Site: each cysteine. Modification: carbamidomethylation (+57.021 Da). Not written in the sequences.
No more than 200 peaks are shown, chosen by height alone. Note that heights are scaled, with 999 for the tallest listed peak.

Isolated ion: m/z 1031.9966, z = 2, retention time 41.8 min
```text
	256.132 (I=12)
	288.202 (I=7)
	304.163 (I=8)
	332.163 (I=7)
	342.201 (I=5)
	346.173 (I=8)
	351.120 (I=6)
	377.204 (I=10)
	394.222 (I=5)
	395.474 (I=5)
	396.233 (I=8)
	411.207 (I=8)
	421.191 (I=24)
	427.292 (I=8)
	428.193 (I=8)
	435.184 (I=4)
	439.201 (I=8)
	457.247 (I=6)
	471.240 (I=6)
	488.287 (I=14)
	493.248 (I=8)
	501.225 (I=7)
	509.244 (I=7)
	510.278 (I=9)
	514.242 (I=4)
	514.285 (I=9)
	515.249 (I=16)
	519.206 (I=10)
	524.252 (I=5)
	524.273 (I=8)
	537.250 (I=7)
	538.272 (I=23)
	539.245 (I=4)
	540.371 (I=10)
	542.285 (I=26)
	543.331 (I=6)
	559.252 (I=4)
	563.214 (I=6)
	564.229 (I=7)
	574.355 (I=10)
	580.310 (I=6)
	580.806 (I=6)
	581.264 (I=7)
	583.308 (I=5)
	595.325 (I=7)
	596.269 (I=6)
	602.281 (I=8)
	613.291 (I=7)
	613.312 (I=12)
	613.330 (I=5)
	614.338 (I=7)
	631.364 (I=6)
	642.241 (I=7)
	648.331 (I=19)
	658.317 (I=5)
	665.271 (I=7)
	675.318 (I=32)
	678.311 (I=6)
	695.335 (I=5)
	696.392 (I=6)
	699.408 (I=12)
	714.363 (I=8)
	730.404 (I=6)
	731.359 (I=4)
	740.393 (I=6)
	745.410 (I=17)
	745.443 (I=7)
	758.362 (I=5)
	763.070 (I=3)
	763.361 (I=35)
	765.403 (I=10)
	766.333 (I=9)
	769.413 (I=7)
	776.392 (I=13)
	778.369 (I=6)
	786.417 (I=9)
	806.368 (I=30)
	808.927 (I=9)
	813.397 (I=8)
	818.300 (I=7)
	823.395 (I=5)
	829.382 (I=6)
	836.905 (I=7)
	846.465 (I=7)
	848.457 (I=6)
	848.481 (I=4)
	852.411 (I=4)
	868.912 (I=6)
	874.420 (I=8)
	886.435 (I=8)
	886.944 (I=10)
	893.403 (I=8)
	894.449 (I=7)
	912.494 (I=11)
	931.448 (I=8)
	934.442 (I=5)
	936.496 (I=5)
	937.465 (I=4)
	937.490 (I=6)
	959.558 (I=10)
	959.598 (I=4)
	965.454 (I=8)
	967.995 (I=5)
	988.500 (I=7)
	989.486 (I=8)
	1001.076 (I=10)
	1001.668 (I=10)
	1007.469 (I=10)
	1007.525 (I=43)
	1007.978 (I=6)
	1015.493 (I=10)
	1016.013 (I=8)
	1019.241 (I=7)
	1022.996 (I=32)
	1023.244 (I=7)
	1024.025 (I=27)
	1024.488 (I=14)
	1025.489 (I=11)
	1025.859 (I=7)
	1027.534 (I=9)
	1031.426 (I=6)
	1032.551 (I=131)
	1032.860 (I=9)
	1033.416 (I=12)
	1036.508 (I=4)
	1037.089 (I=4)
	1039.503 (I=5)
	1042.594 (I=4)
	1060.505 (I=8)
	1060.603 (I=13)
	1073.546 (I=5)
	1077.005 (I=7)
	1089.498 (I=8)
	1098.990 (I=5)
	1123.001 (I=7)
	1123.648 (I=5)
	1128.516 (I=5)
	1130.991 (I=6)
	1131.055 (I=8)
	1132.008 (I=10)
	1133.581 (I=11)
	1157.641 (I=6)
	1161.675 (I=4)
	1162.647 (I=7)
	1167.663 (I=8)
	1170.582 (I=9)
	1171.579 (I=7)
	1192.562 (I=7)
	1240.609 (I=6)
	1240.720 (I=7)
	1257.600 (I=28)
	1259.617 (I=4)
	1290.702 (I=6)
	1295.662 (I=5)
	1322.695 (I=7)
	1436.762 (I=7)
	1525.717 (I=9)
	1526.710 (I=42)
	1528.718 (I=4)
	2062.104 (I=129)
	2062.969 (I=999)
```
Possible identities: {"GFSFVHMSYALQDEYLR": "90%"}
PTMs: none; Molecular formula: C95H135N23O27S; Calculated monoisotopic mass: 2061.9618 Da; Share of listed intensity explained: 51%; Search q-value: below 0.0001; Source protein: Prolyl 4-hydroxylase, alpha subunit (CCNA_02912, A0A0H3CBT9); Position in protein: 92-108; Taxon: Caulobacter vibrioides; Observed mass: 2061.979 Da
Annotated peaks: 288.202 y2, 411.207 a4, 421.191 b4-H2O, 439.201 b4, 538.272 b5, 580.310 y4, 675.318 b6, 678.311 y5-NH3, 695.335 y5, 763.361 y12++, 778.369 a7, 806.368 b7, 823.395 y6, 886.435 y14++, 886.944 y14++ iso1, 893.403 b8, 936.496 y7, 1007.525 y8, 1022.996 parent-H2O++, 1170.582 y9, 1171.579 y9 iso1, 1240.609 b11, 1257.600 y10, 1525.717 y12, 2062.969 parent

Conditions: Species of origin: Caulobacter vibrioides NA1000. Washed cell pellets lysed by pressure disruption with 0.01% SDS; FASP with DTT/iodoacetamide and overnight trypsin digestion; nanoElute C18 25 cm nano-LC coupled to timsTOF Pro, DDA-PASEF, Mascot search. Conditions of this sample: strain: NA1000; material: whole cells. Protease used: trypsin. The instrument used was timsTOF Pro.